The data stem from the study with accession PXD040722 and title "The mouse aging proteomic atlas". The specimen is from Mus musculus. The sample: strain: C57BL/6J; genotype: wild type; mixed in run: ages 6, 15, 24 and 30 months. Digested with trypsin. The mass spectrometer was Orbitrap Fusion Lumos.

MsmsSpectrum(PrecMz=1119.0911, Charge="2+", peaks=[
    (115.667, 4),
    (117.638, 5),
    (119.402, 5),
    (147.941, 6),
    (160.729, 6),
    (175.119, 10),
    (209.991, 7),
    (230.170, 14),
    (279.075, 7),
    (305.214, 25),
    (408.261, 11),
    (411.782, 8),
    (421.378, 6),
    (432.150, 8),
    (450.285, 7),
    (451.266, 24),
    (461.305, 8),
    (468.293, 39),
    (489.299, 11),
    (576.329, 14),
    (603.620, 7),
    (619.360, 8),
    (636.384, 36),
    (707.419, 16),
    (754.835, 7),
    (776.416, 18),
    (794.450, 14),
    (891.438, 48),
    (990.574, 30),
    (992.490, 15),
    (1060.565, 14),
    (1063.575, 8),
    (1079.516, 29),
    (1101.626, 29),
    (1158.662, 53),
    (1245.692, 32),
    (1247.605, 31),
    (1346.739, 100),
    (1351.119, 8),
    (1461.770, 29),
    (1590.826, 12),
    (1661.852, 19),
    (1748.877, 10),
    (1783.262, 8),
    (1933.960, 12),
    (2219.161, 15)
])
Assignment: [+304.2071]-PSSAEDTSPAPVSAPAPPVR
Reliability: 99%
Next best: -
Modifications: a TMTpro tag on the N-terminus
Calculated mass: 2236.1660 Da
Error: +0.7 ppm
Explained intensity: 77%
Cleavages seen: 13 of 19
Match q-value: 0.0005
From protein: EH domain-binding protein 1-like protein 1 (Ehbp1l1, Q99MS7)
Organism: Mus musculus
Measured neutral mass: 2236.168 Da
Order taken from the database: P1-S2, P9-A10, P11-V12, P15-A16, P17-V19
Fragment matches: 1346.739 -> y14; 1158.662 -> y12; 891.438 -> b6; 468.293 -> y4; 636.384 -> y6; 1245.692 -> y13; 1247.605 -> b10; 990.574 -> y10; 1461.770 -> y15; 1079.516 -> b8; 305.214 -> intact tag; 451.266 -> y4-17; 1661.852 -> y17; 776.416 -> b5; 707.419 -> y7; 992.490 -> b7; 794.450 -> y8; 576.329 -> b3; 1590.826 -> y16; 489.299 -> b2; 175.119 -> y1; 1748.877 -> y18; 619.360 -> y6-17; 461.305 -> a2; 450.285 -> y4-18